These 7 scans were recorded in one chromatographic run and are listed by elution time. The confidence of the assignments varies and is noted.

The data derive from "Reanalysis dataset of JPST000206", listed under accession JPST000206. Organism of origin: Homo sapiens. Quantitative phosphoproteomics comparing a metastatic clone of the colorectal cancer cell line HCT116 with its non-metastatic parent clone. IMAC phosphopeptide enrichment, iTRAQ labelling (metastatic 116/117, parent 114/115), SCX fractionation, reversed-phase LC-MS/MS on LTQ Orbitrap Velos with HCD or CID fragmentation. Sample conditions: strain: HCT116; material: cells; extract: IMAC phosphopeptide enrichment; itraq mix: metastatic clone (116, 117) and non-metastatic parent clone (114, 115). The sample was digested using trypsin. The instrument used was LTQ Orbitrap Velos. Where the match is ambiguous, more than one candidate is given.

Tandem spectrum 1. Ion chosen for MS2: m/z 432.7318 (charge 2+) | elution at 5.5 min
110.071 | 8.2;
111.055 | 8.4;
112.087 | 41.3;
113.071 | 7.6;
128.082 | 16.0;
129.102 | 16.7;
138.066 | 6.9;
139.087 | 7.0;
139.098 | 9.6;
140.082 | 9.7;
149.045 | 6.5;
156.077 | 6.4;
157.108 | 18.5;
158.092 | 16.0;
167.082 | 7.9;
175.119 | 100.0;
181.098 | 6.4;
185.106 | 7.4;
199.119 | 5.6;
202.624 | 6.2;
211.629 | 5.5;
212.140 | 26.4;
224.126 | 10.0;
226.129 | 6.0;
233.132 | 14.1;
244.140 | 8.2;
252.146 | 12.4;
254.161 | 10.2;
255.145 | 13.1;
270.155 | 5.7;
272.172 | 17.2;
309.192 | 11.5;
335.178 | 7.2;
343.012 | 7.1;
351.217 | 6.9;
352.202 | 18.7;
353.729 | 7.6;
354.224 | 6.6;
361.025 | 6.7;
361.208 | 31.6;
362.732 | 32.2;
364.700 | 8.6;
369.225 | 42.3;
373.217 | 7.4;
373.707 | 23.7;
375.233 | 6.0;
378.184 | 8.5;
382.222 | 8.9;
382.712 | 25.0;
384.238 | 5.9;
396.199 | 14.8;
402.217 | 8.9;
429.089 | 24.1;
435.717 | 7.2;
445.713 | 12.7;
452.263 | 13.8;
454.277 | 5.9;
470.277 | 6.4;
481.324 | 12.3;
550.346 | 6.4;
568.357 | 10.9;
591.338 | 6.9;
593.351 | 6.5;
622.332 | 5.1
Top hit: no peptide assigned
Neutral mass: 863.449 Da

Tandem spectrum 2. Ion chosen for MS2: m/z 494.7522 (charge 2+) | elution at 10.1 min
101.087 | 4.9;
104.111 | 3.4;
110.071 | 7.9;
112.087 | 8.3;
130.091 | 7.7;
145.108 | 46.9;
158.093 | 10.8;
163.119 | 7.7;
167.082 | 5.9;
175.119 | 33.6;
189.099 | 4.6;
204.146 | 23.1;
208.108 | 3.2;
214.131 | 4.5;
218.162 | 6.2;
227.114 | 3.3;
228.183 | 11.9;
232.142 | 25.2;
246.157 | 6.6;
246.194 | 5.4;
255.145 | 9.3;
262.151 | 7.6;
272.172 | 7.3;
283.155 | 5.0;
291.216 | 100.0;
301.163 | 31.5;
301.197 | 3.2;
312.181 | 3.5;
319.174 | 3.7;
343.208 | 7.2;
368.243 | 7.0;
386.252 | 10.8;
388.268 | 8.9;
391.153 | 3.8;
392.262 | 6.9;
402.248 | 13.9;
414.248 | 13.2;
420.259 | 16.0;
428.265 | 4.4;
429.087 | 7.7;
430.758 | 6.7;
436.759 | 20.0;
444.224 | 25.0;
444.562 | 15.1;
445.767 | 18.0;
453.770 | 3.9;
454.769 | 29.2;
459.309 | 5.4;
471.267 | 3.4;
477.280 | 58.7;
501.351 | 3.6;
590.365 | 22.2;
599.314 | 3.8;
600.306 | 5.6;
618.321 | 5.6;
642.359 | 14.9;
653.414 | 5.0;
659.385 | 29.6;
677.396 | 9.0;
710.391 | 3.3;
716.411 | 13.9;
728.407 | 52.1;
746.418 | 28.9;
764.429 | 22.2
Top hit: no reliable match
Neutral mass: 987.490 Da

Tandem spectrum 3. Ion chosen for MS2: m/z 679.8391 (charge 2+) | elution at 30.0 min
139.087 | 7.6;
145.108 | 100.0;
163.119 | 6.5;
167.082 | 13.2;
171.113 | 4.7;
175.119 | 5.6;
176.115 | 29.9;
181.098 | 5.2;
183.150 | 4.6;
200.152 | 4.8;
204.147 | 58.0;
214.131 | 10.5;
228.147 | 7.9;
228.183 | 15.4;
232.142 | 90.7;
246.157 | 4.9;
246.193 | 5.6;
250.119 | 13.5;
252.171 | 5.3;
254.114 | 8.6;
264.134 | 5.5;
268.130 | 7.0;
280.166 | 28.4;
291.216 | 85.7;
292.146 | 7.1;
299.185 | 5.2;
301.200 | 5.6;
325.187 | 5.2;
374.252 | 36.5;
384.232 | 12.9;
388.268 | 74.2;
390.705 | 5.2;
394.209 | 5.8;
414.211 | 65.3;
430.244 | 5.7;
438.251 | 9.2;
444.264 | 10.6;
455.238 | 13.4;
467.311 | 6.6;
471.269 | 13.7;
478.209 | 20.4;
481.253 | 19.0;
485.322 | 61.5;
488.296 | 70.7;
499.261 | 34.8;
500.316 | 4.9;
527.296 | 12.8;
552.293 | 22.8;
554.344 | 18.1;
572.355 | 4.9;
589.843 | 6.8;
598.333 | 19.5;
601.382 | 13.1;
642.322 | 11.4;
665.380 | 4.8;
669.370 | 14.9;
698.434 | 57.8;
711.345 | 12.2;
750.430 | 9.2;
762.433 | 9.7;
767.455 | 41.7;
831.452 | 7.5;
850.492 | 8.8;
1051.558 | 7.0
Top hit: [+144.1021]-SPTS[+79.9663]PLNM[+15.9949]K[+144.1021] (strong)
Mods: an iTRAQ 4-plex tag on the N-terminus, phosphorylation on S4, oxidation on M8 and an iTRAQ 4-plex tag on K9
Backbone bonds with an ion: 7 of 8
Protein match: SWI/SNF-related matrix-associated actin-dependent regulator of chromatin subfamily A member 1 (SMARCA1, P28370)
Protein's organism: Homo sapiens
Neutral mass: 1357.664 Da
Peak assignments:
tag ion 145.108
a1 204.147
b1 232.142
y1 291.216
a2 301.200
int PLN 325.187
y2-CH4SO 374.252
b3 430.244
y2 438.251
y3-CH4SO 488.296
b4-H3PO4 499.261
y3 552.293
y4-CH4SO 601.382
y4 665.380
y5-CH4SO 698.434
y5 762.433
y6-H3PO4 831.452

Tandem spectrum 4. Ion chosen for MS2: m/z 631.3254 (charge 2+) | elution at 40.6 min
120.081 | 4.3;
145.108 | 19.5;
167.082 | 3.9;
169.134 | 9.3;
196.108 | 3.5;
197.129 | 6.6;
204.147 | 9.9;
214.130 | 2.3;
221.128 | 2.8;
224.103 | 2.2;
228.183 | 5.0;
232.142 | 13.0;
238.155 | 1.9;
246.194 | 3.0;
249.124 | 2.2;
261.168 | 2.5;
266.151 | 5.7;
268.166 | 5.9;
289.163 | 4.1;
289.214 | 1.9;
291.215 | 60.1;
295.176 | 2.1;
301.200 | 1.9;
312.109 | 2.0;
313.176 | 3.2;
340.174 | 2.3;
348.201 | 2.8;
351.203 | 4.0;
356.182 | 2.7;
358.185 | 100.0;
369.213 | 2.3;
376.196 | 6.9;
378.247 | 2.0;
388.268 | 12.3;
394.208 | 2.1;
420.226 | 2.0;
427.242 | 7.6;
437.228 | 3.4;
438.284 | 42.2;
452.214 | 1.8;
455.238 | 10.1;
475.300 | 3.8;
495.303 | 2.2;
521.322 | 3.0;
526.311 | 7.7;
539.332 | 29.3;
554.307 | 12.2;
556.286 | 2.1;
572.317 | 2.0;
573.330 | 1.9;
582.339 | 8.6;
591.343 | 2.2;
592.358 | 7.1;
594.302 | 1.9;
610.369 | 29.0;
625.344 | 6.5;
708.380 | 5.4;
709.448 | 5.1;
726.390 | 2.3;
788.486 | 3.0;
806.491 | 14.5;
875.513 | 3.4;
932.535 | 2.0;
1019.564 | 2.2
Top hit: [+144.1021]-SGS[+79.9663]PVATFK[+144.1021] (very strong)
Mods: an iTRAQ 4-plex tag on the N-terminus, phosphorylation on S3 and an iTRAQ 4-plex tag on K9
Backbone bonds with an ion: 7 of 8
Protein match: Glutamate-rich WD repeat-containing protein 1 (GRWD1, Q9BQ67)
Protein's organism: Homo sapiens
Neutral mass: 1260.636 Da
Peak assignments:
F immonium 120.081
tag ion 145.108
int PV-CO 169.134
int PV 197.129
a1 204.147
int TF-CO 221.128
b1 232.142
int TF 249.124
a2 261.168
int PVA 268.166
b2 289.163
y1 291.215
b3-H3PO4 358.185
int PVAT 369.213
y2 438.284
b4-H3PO4 455.238
y3-H2O 521.322
y3 539.332
b5-H3PO4 554.307
parent-H3PO4++ 582.339
y4-H2O 592.358
y4 610.369
b6-H3PO4 625.344
b7-H3PO4 726.390
y6-H2O 788.486
y6 806.491
y7-H3PO4 875.513
y8-H3PO4 932.535

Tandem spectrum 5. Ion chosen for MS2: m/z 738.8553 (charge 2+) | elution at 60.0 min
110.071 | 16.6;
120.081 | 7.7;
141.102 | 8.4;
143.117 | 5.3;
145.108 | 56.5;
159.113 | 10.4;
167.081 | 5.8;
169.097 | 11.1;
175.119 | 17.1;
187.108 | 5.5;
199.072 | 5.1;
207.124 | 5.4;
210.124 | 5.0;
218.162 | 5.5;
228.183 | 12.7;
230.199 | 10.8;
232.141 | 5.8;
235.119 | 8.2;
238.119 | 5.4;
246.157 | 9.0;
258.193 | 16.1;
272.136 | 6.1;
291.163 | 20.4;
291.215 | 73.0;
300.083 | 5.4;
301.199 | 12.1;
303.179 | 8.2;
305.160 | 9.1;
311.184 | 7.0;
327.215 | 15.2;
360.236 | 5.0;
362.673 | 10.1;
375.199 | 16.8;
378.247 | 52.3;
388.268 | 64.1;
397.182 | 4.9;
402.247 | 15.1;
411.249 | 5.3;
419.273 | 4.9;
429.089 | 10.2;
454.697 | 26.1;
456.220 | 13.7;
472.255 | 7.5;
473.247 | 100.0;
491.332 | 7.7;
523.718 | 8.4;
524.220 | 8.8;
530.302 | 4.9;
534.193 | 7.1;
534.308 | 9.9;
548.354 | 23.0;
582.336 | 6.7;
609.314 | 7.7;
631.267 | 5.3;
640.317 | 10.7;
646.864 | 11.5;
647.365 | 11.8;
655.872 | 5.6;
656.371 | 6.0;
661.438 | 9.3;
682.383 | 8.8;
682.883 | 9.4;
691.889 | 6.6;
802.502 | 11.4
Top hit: [+144.1021]-LFEEPEDPSNR (very weak)
Neutral mass: 1475.696 Da
Peak assignments:
F immonium 120.081
tag ion 145.108
y1 175.119
a1 230.199
b1 258.193
y2-NH3 272.136
y4-NH3 456.220
y4 473.247
b3 534.308

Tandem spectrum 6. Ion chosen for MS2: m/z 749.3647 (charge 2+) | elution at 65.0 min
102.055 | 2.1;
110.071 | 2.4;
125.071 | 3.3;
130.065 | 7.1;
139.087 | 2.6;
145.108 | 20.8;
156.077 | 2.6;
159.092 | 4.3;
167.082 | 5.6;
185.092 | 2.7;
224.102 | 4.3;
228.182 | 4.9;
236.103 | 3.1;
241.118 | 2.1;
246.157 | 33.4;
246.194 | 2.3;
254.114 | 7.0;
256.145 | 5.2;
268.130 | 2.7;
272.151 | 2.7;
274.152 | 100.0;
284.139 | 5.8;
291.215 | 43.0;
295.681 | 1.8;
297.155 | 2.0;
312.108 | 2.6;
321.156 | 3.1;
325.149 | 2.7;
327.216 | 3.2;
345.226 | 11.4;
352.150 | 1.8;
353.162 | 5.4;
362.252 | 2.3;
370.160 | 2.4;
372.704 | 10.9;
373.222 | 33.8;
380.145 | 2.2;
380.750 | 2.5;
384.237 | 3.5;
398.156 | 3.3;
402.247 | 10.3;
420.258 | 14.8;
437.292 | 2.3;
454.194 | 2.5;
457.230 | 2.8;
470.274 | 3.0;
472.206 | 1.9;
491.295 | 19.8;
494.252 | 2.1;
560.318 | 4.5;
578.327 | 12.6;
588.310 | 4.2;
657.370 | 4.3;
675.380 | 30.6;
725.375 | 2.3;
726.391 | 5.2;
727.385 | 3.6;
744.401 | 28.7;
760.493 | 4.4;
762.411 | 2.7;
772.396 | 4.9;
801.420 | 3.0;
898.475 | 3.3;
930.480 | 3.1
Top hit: [+144.1021]-EVPWS[+79.9663]PSAEK[+144.1021] (very strong)
Mods: an iTRAQ 4-plex tag on the N-terminus, phosphorylation on S5 and an iTRAQ 4-plex tag on K10
Backbone bonds with an ion: 8 of 9
Protein match: Protein PRRC2B (PRRC2B, Q5JSZ5)
Protein's organism: Homo sapiens
Neutral mass: 1496.715 Da
Peak assignments:
E immonium 102.055
tag ion 145.108
W immonium 159.092
int PS-H2O 167.082
int PS 185.092
a1 246.157
int PW-CO 256.145
b1 274.152
int PW 284.139
y1 291.215
a2 345.226
y6-H3PO4++ 372.704
b2 373.222
y2-H2O 402.247
y2 420.258
b3 470.274
y3 491.295
y4-H2O 560.318
y4 578.327
y5-H2O 657.370
y5 675.380
b5-H3PO4 725.375
y6-H3PO4 744.401
y7-H3PO4 930.480

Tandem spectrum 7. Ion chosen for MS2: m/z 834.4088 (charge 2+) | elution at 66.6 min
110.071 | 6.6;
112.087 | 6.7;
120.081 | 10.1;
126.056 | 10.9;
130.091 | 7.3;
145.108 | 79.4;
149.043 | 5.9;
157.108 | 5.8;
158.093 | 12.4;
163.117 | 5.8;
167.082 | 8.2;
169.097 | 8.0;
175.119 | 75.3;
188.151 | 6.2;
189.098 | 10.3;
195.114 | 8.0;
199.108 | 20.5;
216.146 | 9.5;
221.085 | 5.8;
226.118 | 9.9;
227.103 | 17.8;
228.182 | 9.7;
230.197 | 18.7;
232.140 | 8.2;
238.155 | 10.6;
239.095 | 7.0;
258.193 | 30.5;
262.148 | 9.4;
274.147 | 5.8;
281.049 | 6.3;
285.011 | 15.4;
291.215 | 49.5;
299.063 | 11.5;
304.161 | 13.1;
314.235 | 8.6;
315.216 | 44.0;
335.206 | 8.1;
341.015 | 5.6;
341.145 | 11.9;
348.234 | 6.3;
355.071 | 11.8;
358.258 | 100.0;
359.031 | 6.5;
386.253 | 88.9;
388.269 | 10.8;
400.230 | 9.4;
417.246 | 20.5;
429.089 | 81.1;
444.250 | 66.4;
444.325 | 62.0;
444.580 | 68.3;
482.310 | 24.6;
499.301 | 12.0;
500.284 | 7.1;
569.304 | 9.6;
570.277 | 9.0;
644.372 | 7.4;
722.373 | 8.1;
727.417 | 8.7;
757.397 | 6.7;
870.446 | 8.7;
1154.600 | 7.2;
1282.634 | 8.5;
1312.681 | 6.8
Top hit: [+144.1021]-LGAPENSGIST[+79.9663]LER (strong); alternatively [+144.1021]-LGAPENSGIS[+79.9663]TLER (very weak)
Mods: an iTRAQ 4-plex tag on the N-terminus and phosphorylation on T11
Backbone bonds with an ion: 7 of 13
Protein match: FERM, ARHGEF and pleckstrin domain-containing protein 1 (FARP1, Q9Y4F1)
Protein's organism: Homo sapiens
Neutral mass: 1666.803 Da
Peak assignments (first sequence):
R-NH3 immonium 112.087
tag ion 145.108
y1-H2O 157.108
y1-NH3 158.093
y1 175.119
int GAP 226.118
a1 230.197
b1 258.193
y2 304.161
b2 315.216
int PEN 341.145
a3 358.258
b3 386.253
y3 417.246
y4-H3PO4 500.284
b8 870.446